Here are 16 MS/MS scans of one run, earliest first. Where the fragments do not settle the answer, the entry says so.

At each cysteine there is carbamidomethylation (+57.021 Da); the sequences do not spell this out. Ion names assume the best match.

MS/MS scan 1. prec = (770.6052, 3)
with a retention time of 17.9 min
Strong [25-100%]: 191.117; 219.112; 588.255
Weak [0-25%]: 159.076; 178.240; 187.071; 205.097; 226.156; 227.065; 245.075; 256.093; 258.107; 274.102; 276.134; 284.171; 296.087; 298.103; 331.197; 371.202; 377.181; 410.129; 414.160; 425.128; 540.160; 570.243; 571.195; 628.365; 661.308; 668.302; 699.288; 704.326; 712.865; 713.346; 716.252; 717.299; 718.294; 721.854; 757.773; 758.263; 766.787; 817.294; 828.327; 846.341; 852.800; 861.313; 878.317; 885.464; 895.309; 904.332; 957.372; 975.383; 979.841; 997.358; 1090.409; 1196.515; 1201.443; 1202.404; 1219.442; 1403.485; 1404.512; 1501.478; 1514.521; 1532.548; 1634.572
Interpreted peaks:
  284.171 y2 +HK
  371.202 y3 +S
  588.255 y5 +GC
  717.299 y6 +E
  846.341 y7 +E
  975.383 y8 +E
  1090.409 y9 +D
  1219.442 y10 +E
  1501.478 y12 +S(ph)D
  219.112 b2 +AF
  276.134 b3 +G
  570.243 y5-H2O
  699.288 y6-H2O
  828.327 y7-H2O
  957.372 y8-H2O
  1201.443 y10-H2O
  1532.548 y13-H3PO4
  817.294 y14-H3PO4²⁺
  904.332 y16-H3PO4²⁺
  997.358 y18-H3PO4²⁺
  191.117 a2
  159.076 GE-CO internal
  187.071 GE internal
  205.097 FG internal
  227.065 DE-H2O internal
  245.075 DE internal
  256.093 GES-H2O internal
  274.102 GES internal
Match: AFGESSTES(ph)DEDEEEGCSHK
Estimated probability: 95%
From protein: E3 ubiquitin-protein ligase PPP1R11 (Ppp1r11, Q8K1L5)

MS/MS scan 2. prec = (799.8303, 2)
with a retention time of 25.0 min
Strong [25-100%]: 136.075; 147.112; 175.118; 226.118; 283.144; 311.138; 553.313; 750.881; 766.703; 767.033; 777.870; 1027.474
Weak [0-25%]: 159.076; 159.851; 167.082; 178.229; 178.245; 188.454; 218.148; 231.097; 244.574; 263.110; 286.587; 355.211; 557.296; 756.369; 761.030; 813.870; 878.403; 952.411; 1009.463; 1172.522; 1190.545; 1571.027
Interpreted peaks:
  147.112 y1 +K
  218.148 y2 +A
  355.211 y3 +H
  553.313 y5 +PT
  311.138 b2 +FY
  1027.474 y11-H3PO4
  1190.545 y12-H3PO4
  283.144 a2
  136.075 immonium Y
Match: FYYSSGSSS(ph)PTHAK
Estimated probability: 45%
Competing matches: FYYSSGSS(ph)SPTHAK 15%; FYYSSGS(ph)SSPTHAK 15%; FYYSS(ph)GSSSPTHAK 10%
The doubt is over which residue is modified.
From protein: Claudin-11 (Cldn11, Q60771)

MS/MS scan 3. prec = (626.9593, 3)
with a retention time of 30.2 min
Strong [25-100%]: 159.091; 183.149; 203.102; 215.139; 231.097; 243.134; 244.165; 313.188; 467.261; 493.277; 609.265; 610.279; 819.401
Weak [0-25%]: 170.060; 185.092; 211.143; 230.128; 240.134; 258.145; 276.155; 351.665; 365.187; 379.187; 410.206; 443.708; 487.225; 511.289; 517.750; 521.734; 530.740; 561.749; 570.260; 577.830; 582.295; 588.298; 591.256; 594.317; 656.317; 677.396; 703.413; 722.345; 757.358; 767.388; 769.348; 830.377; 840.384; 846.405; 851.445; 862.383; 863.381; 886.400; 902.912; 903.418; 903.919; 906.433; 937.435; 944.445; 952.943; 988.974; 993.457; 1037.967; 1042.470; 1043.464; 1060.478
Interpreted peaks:
  244.165 y2 +PK
  609.265 y5 +PTS(ph)
  722.345 y6 +L
  819.401 y7 +P
  410.206 y7²⁺
  906.433 y8 +S
  993.457 y9 +S
  561.749 y10²⁺ +E
  231.097 b2 +TE
  757.358 b6
  379.187 b6²⁺
  886.400 b7 +E
  443.708 b7²⁺
  487.225 b8²⁺ +S
  1060.478 b9 +S
  530.740 b9²⁺
  313.188 y3-H3PO4
  511.289 y5-H3PO4
  591.256 y5-H2O
  1042.470 b9-H2O
  521.734 b9-H2O²⁺
  570.260 b10-H2O²⁺
  203.102 a2
  183.149 PL-CO internal
  185.092 SP internal
  211.143 PL internal
  240.134 EK-H2O internal
  258.145 EK internal
  1043.464 b9-H2O 13C
Match: TEKNHFESSPLPTS(ph)PK
Estimated probability: 98%
From protein: Potassium voltage-gated channel subfamily B member 1 (Kcnb1, Q03717)

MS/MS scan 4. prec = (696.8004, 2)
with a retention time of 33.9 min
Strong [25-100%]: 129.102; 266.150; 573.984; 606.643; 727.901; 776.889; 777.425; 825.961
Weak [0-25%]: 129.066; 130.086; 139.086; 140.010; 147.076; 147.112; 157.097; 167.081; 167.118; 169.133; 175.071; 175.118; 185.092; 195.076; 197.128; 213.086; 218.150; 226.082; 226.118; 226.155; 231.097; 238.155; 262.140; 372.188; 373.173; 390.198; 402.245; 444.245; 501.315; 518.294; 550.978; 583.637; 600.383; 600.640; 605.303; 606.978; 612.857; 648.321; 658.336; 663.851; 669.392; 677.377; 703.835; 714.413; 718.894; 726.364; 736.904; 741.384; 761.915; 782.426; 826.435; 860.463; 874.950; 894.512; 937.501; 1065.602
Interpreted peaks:
  175.118 y1 +R
  402.245 y3 +QV
  501.315 y4 +V
  600.383 y5 +V
  129.066 b2 +GA
Match: GAS(ph)SSS(ph)GVVVQVR
Estimated probability: 20%
Competing matches: GASS(ph)S(ph)SGVVVQVR 20%; GASSS(ph)S(ph)GVVVQVR 20%; GASS(ph)SS(ph)GVVVQVR 15%
The doubt is over which residue is modified.

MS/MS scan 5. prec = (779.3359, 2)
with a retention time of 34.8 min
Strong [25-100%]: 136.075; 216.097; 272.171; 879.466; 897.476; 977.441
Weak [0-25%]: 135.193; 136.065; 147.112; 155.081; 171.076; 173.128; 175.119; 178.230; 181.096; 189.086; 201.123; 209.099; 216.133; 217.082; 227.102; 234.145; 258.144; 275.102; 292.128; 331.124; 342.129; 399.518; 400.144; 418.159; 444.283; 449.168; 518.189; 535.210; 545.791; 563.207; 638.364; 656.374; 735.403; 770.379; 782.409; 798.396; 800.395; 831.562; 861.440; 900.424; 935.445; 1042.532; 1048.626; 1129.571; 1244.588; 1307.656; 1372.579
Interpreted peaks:
  175.119 y1 +R
  272.171 y2 +P
  656.374 y6
  977.441 y9 +PGS(ph)
  216.097 b2 +SQ
  331.124 b3 +D
  418.159 b4 +S
  638.364 y6-H2O
  782.409 y8-H3PO4
  879.466 y9-H3PO4
  1042.532 y10-H3PO4
  1129.571 y11-H3PO4
  1244.588 y12-H3PO4
  400.144 b4-H2O
  563.207 b5-H2O
  155.081 PG internal
  173.128 SL-CO internal
  201.123 SL internal
  136.075 immonium Y
Match: SQDSYPGS(ph)PSLSPR
Estimated probability: 75%
Competing matches: SQDSYPGSPSLS(ph)PR 20%
The doubt is over which residue is modified.
From protein: Ran-binding protein 10 (Ranbp10, Q6VN19)

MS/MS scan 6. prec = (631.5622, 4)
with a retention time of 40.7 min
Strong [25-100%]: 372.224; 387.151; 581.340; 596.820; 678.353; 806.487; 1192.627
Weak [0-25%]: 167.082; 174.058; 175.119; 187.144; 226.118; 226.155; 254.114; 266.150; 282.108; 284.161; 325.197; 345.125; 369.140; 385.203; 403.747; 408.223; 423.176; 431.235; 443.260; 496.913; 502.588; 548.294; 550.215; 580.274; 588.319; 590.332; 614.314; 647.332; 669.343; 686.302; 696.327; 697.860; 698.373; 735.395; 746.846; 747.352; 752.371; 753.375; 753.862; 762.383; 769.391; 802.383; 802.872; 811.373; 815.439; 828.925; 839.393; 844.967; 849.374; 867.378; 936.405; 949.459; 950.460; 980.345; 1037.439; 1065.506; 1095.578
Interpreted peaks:
  581.340 y5
  806.487 y7 +PK
  403.747 y7²⁺
  1095.578 y10 +SSD
  548.294 y10²⁺
  1192.627 y11 +P
  596.820 y11²⁺
  678.353 y12²⁺ +Y
  828.925 y15²⁺ +STL
  423.176 b3 +VRS(ph)
  867.378 b7
  669.343 y12-H2O²⁺
  325.197 b3-H3PO4
  686.302 b6-H2O
  769.391 b7-H3PO4
  849.374 b7-H2O
  385.203 b7-H3PO4²⁺
  936.405 b8-H2O
  1037.439 b9-H2O
  226.155 PK internal
  387.151 PSSD internal
Match: VRS(ph)PPSYSTLYPSSDPKPSHLK
Estimated probability: 90%
From protein: Synaptopodin (Synpo, Q8CC35)

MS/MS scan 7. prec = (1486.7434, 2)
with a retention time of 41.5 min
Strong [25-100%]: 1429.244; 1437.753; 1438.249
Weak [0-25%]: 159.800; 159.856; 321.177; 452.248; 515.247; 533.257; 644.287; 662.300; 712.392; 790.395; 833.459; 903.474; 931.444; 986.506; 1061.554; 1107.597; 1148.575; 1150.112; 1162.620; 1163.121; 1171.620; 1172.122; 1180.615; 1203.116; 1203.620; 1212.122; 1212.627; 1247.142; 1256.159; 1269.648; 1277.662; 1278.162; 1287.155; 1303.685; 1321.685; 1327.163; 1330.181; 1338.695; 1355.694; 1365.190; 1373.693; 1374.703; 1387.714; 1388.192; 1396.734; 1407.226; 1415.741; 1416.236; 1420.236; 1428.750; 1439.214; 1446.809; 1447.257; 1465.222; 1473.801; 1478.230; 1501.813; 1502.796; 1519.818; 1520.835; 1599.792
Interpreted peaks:
  321.177 y3 +SSK
  533.257 y5 +PD
  662.300 y6 +E
  790.395 y7 +K
  903.474 y8 +L
  1061.554 y10 +GT
  1148.575 y11 +S
  1373.693 y13 +PQ
  1212.122 y22²⁺
  931.444 b8
  1599.792 b14
  515.247 y5-H2O
  644.287 y6-H2O
  986.506 y9-H2O
  1355.694 y13-H2O
  1203.116 y22-H2O²⁺
  1203.620 y22-NH3²⁺
  1338.695 y25-H3PO4²⁺
  452.248 b5-H3PO4
  833.459 b8-H3PO4
  1501.813 b14-H3PO4
  1171.620 b22-H3PO4²⁺
  1277.662 b24-H3PO4²⁺
  1437.753 p-H3PO4²⁺
  1478.230 p-NH3²⁺
  1172.122 b22-H3PO4²⁺ 13C
  1212.627 y22²⁺ 13C
  1278.162 b24-H3PO4²⁺ 13C
  1374.703 y13 13C
Match: TPALS(ph)PQRPLTTQQPQSGTLKEPDSSK
Estimated probability: 60%
Competing matches: T(ph)PALSPQRPLTTQQPQSGTLKEPDSSK 30%
The doubt is over which residue is modified.
From protein: Synapsin-2 (Syn2, Q64332)

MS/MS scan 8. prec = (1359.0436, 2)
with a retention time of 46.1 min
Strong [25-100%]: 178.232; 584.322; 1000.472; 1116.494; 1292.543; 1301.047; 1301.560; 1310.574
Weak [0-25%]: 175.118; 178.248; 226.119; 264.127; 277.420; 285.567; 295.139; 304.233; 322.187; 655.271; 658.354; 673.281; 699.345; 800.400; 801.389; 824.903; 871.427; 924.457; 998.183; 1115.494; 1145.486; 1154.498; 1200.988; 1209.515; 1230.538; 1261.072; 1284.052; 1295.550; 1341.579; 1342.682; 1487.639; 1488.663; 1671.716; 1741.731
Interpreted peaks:
  175.118 y1 +R
  322.187 y2 +F
  584.322 y4 +YV
  699.345 y5 +D
  800.400 y6 +T
  871.427 y7 +A
  1000.472 y8 +E
  1115.494 y9 +D
  1230.538 y10 +D
  1487.639 y12 +KE
  673.281 b7
  1341.579 y11-H2O
  1671.716 y14-H3PO4
  295.139 b3-H2O
  655.271 b7-H2O
Match: SPQGSSESTSS(ph)DKEDDEATDYVFR
Estimated probability: 55%
Competing matches: SPQGSSESTS(ph)SDKEDDEATDYVFR 15%; SPQGSSES(ph)TSSDKEDDEATDYVFR 10%; SPQGSSEST(ph)SSDKEDDEATDYVFR 10%
The doubt is over which residue is modified.
From protein: Small G protein signaling modulator 1 (Sgsm1, Q8BPQ7)

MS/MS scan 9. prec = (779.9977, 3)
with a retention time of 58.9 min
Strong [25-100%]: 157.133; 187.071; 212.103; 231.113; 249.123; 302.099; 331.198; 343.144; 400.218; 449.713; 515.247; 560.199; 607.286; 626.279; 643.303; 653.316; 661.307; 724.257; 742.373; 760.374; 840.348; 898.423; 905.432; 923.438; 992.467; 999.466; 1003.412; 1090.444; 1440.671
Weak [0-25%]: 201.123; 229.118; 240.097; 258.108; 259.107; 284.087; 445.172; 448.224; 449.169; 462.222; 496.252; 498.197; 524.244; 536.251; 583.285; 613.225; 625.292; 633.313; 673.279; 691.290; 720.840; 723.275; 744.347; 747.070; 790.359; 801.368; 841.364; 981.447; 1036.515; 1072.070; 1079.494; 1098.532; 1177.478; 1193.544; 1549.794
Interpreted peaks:
  331.198 y3 +PSK
  498.197 y4 +S(ph)
  613.225 y5 +D
  840.348 y7 +VQ
  1003.412 y8 +Y
  1090.444 y9 +S
  1177.478 y10 +S
  691.290 b6
  790.359 b7 +V
  400.218 y4-H3PO4
  515.247 y5-H3PO4
  643.303 y6-H3PO4
  723.275 y6-H2O
  724.257 y6-NH3
  742.373 y7-H3PO4
  905.432 y8-H3PO4
  992.467 y9-H3PO4
  1079.494 y10-H3PO4
  1193.544 y11-H3PO4
  661.307 y12-H3PO4²⁺
  259.107 b2-H2O
  445.172 b4-H2O
  560.199 b5-H2O
  673.279 b6-H2O
  249.123 a2
  187.071 GE internal
  201.123 DL-CO internal
  229.118 DL internal
  240.097 EQ-H2O internal
  258.108 EQ internal
  284.087 GED-H2O internal
  302.099 GED internal
  449.169 FGED internal
Match: EFGEDLVEQNSSYVQDS(ph)PSK
Estimated probability: 95%
From protein: mRNA cap guanine-N(7) methyltransferase (Rnmt, Q9D0L8)
Probable second peptide in the scan: ALSDHHVYLEGTLLKPNMVTPGHACTQK (4+, m/z 780.15): b5 524.244, y4 536.251, y5 607.286, y6 744.347, b7 760.374, y7 801.368, y8 898.423, b8 923.438, y9 999.466, b9 1036.515, y10 1098.532, y13 1440.671, b14 1549.794

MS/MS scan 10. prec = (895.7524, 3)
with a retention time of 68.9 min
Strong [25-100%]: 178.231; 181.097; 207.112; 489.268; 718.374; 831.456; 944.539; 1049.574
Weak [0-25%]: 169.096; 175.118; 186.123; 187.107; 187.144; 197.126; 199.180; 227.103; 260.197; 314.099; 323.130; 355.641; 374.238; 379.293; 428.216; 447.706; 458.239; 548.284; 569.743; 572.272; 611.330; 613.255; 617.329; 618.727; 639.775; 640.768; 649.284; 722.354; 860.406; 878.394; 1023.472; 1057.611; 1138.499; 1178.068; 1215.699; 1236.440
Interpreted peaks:
  260.197 y2 +LK
  374.238 y3 +N
  489.268 y4 +D
  617.329 y5 +Q
  718.374 y6 +T
  831.456 y7 +L
  944.539 y8 +I
  1057.611 y9 +L
  1215.699 y11 +SA
  207.112 a2
Match: SFPSRS(ph)PSQGDEDSALILTQDNLK
Estimated probability: 45%
Competing matches: S(ph)FPSRSPSQGDEDSALILTQDNLK 20%; SFPS(ph)RSPSQGDEDSALILTQDNLK 15%; SFPSRSPS(ph)QGDEDSALILTQDNLK 10%
The doubt is over which residue is modified.
From protein: Phosphatidylinositol-3-phosphate phosphatase MTMR7 (Mtmr7, Q9Z2C9)

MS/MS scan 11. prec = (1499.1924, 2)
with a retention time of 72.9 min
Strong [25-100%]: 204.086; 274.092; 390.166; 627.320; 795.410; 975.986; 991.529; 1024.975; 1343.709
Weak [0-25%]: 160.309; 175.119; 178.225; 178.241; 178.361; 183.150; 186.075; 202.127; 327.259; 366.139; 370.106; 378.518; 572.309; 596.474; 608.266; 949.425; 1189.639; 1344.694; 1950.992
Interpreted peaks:
  175.119 y1 +R
  627.320 y7
  795.410 y9 +PA
  991.529 y11 +PV
  1189.639 y13 +PT
  1343.709 y15 +PG
  1024.975 y22²⁺
  949.425 b8
  1950.992 y22-H3PO4
  975.986 y22-H3PO4²⁺
  390.166 PYE internal
Match: EGYPLPYEPPATDGS(ph)PGPTPVPAPGPGSGR
Estimated probability: 50%
Competing matches: EGYPLPYEPPAT(ph)DGSPGPTPVPAPGPGSGR 10%
The doubt is over which residue is modified.

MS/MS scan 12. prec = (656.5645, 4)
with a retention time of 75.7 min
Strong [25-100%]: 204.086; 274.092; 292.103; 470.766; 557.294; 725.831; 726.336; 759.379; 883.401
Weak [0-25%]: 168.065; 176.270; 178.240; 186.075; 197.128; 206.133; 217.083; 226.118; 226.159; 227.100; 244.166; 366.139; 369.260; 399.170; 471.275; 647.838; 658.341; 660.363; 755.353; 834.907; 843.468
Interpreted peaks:
  244.166 y2 +PK
  557.294 y5 +PES
  658.341 y6 +T
  759.379 y7 +T
  369.260 b3 +LVR
  725.831 b12²⁺
  883.401 b15²⁺ +LSD
  726.336 b12²⁺ 13C
Match: LVRPLS(ph)MSHSFDLSDVTTPESPK
Estimated probability: 35%
Competing matches: LVRPLSMSHS(ph)FDLSDVTTPESPK 25%; LVRPLSMS(ph)HSFDLSDVTTPESPK 25%
The doubt is over which residue is modified.
From protein: Protein spire homolog 1 (Spire1, Q52KF3)

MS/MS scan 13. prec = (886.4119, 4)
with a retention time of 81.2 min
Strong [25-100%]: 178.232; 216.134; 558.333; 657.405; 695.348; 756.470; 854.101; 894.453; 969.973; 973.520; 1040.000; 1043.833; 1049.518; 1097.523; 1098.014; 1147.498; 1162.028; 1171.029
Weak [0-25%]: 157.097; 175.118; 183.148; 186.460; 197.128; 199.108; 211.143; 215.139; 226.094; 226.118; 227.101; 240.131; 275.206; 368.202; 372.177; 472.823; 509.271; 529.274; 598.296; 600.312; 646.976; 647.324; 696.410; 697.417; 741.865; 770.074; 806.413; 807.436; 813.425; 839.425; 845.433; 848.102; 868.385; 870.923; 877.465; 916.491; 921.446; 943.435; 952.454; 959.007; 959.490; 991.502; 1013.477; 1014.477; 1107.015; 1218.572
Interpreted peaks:
  175.118 y1 +R
  943.435 y7
  1014.477 y8 +A
  741.865 y12²⁺
  806.413 y13²⁺ +E
  870.923 y14²⁺ +E
  921.446 y15²⁺ +T
  969.973 y16²⁺ +P
  646.976 y16³⁺
  216.134 b2 +SK
  1040.000 y18-H3PO4²⁺
  1097.523 y19-H3PO4²⁺
  1162.028 y20-H3PO4²⁺
  1218.572 y21-H3PO4²⁺
  199.108 b2-NH3
  695.348 b7-NH3
  807.436 b8-H2O
  894.453 b9-H2O
  991.502 b10-H2O
  372.177 EEL internal
  509.271 PPSNL internal
Match: SKTPPSNLSPIEDAS(ph)PTEELRQAAEMEELHR
Estimated probability: 50%
Competing matches: SKT(ph)PPSNLSPIEDASPTEELRQAAEMEELHR 20%; SKTPPSNLS(ph)PIEDASPTEELRQAAEMEELHR 10%; SKTPPS(ph)NLSPIEDASPTEELRQAAEMEELHR 5%
The doubt is over which residue is modified.
From protein: Protein bassoon (Bsn, O88737)

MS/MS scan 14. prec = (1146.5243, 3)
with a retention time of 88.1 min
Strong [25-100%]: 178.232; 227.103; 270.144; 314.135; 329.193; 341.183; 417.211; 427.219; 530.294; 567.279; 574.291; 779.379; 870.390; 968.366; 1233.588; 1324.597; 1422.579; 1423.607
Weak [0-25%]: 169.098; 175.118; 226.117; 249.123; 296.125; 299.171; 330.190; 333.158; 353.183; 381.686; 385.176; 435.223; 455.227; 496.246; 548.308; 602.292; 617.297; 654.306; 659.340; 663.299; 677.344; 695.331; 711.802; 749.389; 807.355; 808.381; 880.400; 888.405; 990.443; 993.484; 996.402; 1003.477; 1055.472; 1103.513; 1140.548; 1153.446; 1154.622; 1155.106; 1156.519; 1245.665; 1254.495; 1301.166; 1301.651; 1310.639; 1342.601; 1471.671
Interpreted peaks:
  175.118 y1 +R
  329.193 y3 +PG
  968.366 y8
  1153.446 y10 +GQ
  1254.495 y11 +T
  1422.579 y13 +PA
  711.802 y13²⁺
  435.223 b4
  548.308 b5 +I
  677.344 b6 +E
  870.390 y8-H3PO4
  1055.472 y10-H3PO4
  1156.519 y11-H3PO4
  1324.597 y13-H3PO4
  1471.671 y14-H3PO4
  169.098 b2-H2O
  270.144 b3-H2O
  417.211 b4-H2O
  530.294 b5-H2O
  659.340 b6-H2O
  226.117 QP internal
  227.103 PE internal
  249.123 TF internal
  296.125 PTD-H2O internal
  314.135 PTD internal
  341.183 PTAA internal
  427.219 PTDI internal
  455.227 PATGQ internal
  567.279 PEPTAA internal
  574.291 PTDIF internal
Match: SVTFIEAQPEPTAAPTDIFPATGQPQSCS(ph)PGR
Estimated probability: 75%
Competing matches: SVTFIEAQPEPTAAPTDIFPATGQPQS(ph)CSPGR 15%
The doubt is over which residue is modified.
From protein: Protein unc-80 homolog (Unc80, Q8BLN6)

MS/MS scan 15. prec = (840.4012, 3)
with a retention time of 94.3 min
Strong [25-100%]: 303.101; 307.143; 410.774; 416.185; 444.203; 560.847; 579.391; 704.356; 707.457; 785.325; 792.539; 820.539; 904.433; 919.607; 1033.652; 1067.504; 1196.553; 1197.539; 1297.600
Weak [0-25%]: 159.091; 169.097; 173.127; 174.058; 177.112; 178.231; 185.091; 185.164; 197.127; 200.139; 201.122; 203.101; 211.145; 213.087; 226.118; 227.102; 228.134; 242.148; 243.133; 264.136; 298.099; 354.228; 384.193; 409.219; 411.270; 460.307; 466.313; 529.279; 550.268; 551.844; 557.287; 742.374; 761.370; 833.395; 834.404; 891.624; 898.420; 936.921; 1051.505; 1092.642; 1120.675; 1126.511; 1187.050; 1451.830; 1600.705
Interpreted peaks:
  409.219 y3 +SFR
  785.325 y6 +TCD
  898.420 y7 +I
  174.058 b1 +(ac)-M
  303.101 b2 +E
  416.185 b3 +L
  834.404 p-H2O³⁺
Match: (ac)-MELLSTPHSIEINNITCDSFR
Estimated probability: 90%
From protein: Phytanoyl-CoA hydroxylase-interacting protein (Phyhip, Q8K0S0)

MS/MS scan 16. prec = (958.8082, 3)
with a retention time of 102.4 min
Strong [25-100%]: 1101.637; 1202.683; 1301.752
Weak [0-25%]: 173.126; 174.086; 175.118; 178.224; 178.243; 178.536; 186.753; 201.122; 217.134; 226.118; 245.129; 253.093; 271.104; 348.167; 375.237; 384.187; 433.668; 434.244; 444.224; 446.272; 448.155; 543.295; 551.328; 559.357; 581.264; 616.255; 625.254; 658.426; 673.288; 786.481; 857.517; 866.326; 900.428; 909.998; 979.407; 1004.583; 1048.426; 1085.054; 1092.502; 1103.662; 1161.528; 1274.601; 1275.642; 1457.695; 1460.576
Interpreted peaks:
  175.118 y1 +R
  375.237 y3 +SL
  446.272 y4 +A
  559.357 y5 +L
  658.426 y6 +V
  786.481 y7 +Q
  857.517 y8 +A
  1004.583 y9 +F
  1101.637 y10 +P
  551.328 y10²⁺
  1202.683 y11 +T
  1301.752 y12 +V
  1460.576 b13
  271.104 b3-H3PO4
  384.187 b4-H3PO4
  625.254 b12-H3PO4²⁺
  174.086 a2
  173.126 VT-CO internal
  201.122 VT internal
  217.134 PF-CO internal
  245.129 PF internal
  444.224 PFAQ internal
  543.295 PFAQV internal
Match: NSS(ph)LPSEQHGDDLIVTPFAQVLASLR
Estimated probability: 50%
Competing matches: NS(ph)SLPSEQHGDDLIVTPFAQVLASLR 30%; NSSLPS(ph)EQHGDDLIVTPFAQVLASLR 15%
The doubt is over which residue is modified.
From protein: Phosphodiesterase (Pde4b, B1AWC9)

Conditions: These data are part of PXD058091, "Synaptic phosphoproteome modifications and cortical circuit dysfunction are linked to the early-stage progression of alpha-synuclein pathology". The sample was sourced from Mus musculus. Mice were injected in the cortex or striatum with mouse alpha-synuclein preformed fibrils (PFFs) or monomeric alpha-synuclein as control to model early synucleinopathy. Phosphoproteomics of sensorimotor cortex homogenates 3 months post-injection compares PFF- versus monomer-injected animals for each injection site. Recorded for this sample: strain: C57; material: sensorimotor cortex homogenate; treatment: alpha-synuclein preformed fibrils; time: 3 months post-injection; extract: phosphopeptide enrichment (PolyMAC). Proteolytic enzyme: trypsin. Instrument used: Orbitrap Fusion Lumos. Fragmentation used: HCD.